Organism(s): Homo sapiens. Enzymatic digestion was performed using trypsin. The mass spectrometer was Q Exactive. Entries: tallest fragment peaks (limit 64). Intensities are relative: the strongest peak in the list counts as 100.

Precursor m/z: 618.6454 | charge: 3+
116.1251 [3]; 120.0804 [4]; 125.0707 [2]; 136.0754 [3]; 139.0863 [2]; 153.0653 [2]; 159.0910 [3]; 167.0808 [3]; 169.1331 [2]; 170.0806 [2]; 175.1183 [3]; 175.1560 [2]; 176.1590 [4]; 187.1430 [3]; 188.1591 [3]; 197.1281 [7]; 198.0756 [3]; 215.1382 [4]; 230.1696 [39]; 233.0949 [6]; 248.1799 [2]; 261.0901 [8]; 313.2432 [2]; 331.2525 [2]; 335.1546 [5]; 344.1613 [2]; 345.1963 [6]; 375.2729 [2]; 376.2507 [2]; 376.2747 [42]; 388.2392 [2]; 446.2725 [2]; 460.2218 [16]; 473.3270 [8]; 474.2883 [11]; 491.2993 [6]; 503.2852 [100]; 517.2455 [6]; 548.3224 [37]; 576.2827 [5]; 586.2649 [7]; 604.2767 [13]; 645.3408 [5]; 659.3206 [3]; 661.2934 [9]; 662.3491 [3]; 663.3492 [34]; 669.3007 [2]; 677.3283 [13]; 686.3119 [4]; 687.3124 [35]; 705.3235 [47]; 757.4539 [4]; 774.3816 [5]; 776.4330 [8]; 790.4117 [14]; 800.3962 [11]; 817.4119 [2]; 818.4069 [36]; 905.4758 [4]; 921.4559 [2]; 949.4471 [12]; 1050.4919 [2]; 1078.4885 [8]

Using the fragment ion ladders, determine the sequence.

At charge 3+, a precursor m/z of 618.6454 gives a neutral mass of 1852.914 Da.

For the y series, read from the C-terminus and start from water plus a proton (19.018):
y1 376.2747: +357.2569 = K(+229.16)
y2 491.2993: +115.0246 = D
y3 548.3224: +57.0231 = G
y4 663.3492: +115.0268 = D
y5 776.4330: +113.0838 = L/I
y6 905.4758: +129.0428 = E
From the last y ion to the intact peptide (MH+): 948.45 = unidentified residues

b-ion series, N-terminus onward, starting at 1.007 (a proton):
b1 345.1963: +344.1890 = D with the terminal +229.16
b2 460.2218: +115.0255 = D
b3 517.2455: +57.0237 = G
b4 604.2767: +87.0312 = S
b5 705.3235: +101.0468 = T
b6 818.4069: +113.0834 = L/I
b7 949.4471: +131.0402 = M
b8 1078.4885: +129.0414 = E

matched_peptide = (tmt)-DDGSTLMEIDGDK(tmt); calculated_mass = 1852.913 Da. Telling L from I takes more than these masses.

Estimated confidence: 0.99
Annotation: 187.1430 (internal-TL-CO), 197.1281 (internal-TL-H2O), 215.1382 (internal-TL), 230.1696 (intact tag), 233.0949 (internal-ME-CO), 261.0901 (internal-ME), 345.1963 (b1+), 376.2747 (y1+), 460.2218 (b2+), 491.2993 (y2+), 517.2455 (b3+), 548.3224 (y3+), 576.2827 (a4+), 586.2649 (b4-H2O+), 604.2767 (b4+), 645.3408 (y4-H2O+), 663.3492 (y4+), 677.3283 (a5+), 687.3124 (b5-H2O+), 705.3235 (b5+), 776.4330 (y5+), 790.4117 (a6+), 800.3962 (b6-H2O+), 818.4069 (b6+), 905.4758 (y6+), 921.4559 (a7+), 949.4471 (b7+), 1050.4919 (a8+), 1078.4885 (b8+)